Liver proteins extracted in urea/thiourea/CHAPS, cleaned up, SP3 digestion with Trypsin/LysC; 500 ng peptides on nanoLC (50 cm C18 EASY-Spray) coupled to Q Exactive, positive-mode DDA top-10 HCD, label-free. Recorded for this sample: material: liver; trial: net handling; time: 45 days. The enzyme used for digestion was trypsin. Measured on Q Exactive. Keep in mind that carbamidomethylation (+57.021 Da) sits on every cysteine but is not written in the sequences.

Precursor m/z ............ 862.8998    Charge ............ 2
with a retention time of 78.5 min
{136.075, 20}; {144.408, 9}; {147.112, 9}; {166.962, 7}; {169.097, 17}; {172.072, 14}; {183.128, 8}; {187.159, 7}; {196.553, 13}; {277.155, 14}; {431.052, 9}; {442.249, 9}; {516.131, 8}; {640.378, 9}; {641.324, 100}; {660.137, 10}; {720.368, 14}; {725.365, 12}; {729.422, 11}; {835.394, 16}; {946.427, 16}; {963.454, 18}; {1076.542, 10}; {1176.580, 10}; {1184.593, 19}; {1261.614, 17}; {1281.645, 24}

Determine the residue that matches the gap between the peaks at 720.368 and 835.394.
Taking the difference yields 115.026, in agreement with aspartate (D), residue mass 115.027.

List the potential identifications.
GNYENALQDACQTIK 0.99

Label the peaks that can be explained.
136.075 -> Imm-Y; 963.454 -> y8; 1261.614 -> y11; 835.394 -> y7; 946.427 -> y8-NH3; 172.072 -> b2; 720.368 -> y6; 1076.542 -> y9; 147.112 -> y1

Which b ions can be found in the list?
b2.

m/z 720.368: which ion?
Peak at m/z 720.368, assigned y6: the last 6 residues (ACQTIK), charge 1+.